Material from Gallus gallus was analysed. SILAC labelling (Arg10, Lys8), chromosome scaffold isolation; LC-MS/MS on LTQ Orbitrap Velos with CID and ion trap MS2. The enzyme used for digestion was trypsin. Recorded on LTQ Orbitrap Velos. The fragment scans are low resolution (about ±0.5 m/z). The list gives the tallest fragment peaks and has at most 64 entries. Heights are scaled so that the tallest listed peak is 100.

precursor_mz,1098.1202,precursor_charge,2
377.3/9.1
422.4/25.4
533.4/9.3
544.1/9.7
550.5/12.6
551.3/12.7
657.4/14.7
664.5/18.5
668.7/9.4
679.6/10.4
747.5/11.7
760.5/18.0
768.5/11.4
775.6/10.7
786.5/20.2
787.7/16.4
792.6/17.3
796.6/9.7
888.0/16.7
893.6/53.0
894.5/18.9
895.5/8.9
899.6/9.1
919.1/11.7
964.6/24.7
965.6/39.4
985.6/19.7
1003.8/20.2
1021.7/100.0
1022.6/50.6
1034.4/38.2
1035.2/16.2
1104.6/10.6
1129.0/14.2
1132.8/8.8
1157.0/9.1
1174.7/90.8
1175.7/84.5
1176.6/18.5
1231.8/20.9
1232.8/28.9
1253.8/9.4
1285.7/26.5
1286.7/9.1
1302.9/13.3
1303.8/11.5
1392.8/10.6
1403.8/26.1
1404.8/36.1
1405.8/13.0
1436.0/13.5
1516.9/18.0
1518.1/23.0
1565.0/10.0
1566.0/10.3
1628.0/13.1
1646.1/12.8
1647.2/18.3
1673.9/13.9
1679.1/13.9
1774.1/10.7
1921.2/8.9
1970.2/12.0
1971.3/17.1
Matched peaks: 760.5 (y6); 964.6 (y8); 1174.7 (y10); 1403.8 (y12); 1516.9 (y13); 1646.1 (y14); 1774.1 (y15); 1970.2 (y17); 985.6 (y17++); 1034.4 (y18++); 422.4 (b4); 550.5 (b5); 679.6 (b6); 792.6 (b7); 893.6 (b8); 1021.7 (b9); 1231.8 (b11); 1436.0 (b13); 1565.0 (b14); 1628.0 (y14-H2O); 533.4 (b5-NH3); 775.6 (b7-NH3); 1003.8 (b9-H2O); 894.5 (b8 isotope); 1022.6 (b9 isotope); 1175.7 (y10 isotope); 1566.0 (b14 isotope); 1971.3 (y17 isotope)
Sequences that fit: {"KPPVKELTQPIGFELEIEK": 0.99}
Molecular formula: C102H167N23O30 | Intensity explained: 59% | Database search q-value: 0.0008 | Residues the ladder does not order: P3-V4, P10-I11, G12-F13, L15-K19